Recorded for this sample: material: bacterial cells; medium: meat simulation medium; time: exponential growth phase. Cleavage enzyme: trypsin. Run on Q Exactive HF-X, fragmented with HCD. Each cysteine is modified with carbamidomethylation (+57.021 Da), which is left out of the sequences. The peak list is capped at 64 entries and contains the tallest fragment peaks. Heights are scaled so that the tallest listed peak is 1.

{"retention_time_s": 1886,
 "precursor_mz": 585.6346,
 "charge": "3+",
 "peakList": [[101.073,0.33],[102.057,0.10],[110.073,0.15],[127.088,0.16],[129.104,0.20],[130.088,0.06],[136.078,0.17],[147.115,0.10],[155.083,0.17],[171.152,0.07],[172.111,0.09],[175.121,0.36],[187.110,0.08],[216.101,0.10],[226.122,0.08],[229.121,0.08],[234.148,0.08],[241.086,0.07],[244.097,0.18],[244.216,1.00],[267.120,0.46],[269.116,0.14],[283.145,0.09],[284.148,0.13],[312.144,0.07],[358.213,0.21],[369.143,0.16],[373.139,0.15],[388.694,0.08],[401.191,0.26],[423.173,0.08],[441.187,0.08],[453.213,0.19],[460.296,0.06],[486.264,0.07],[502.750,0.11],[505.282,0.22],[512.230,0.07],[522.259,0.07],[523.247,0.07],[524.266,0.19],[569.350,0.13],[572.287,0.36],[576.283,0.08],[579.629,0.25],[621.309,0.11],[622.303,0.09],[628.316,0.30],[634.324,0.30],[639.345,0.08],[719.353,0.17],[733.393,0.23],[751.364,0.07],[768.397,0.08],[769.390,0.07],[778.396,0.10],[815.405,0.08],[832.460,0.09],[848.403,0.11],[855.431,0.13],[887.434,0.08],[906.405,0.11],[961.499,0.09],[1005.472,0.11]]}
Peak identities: 101.07: a(1) | 102.06: imm(E) | 110.07: imm(H) | 172.11: a(2) | 175.12: y(1) | 283.15: b(3)-H2O | 388.69: b(7)-H2O(2+) | 453.21: b(8)-H2O(2+) | 502.75: b(9)-H2O(2+) | 505.28: y(4) | 579.63: precursor-H2O(3+) | 634.32: y(5) | 719.35: y(12)-NH3(2+) | 733.39: y(6) | 769.39: y(13)-H2O(2+) | 778.40: y(13)(2+) | 832.46: y(7) | 906.41: b(8)-NH3 | 961.50: y(8) | 1005.47: b(9)-NH3
Best candidate: QATLNHEEVVETTQR
Probability correct: 99%
Could also be: -
Molecular formula: C72H119N23O28
Calculated monoisotopic mass: 1753.8595 Da
Precursor mass error: +12.8 ppm
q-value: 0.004
Precursor neutral mass: 1753.882 Da